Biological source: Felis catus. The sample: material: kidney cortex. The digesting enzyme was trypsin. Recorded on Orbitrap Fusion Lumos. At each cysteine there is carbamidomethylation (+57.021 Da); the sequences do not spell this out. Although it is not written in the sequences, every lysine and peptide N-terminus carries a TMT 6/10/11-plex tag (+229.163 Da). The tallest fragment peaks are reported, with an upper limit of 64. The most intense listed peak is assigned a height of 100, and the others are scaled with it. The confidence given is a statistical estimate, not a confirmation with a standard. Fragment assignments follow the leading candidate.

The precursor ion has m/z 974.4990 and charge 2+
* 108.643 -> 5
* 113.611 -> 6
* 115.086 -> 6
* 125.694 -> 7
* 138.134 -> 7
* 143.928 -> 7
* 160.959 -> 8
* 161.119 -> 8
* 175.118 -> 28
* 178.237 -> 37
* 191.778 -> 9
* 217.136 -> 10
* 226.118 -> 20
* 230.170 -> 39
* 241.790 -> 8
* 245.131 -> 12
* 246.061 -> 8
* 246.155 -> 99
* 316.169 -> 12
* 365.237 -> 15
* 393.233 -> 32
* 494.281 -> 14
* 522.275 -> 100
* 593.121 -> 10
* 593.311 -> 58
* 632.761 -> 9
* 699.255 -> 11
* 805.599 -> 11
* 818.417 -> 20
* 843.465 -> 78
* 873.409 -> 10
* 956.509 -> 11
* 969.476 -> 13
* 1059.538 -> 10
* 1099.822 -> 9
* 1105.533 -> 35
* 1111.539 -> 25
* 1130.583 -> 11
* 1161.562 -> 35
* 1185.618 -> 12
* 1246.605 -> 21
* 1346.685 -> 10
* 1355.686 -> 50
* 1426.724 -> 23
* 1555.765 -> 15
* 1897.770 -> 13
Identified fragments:
175.118 y1
246.155 y2
843.465 y9
1059.538 y11
1130.583 y12
1355.686 y14
1426.724 y15
1555.765 y16
393.233 b1
522.275 b2
593.311 b3
818.417 b5
1105.533 b8
1346.685 b11
365.237 a1
494.281 a2
226.118 internal PQ
230.170 cleaved tag
Proposed peptides:
- YEAPQATDGLAGALDAR | 99%
Explained intensity: 66%
Source protein: Target of myb1 membrane trafficking protein (TOM1, A0ABI7Z3R3)
Location: 386-402
Neutral mass: 1946.983 Da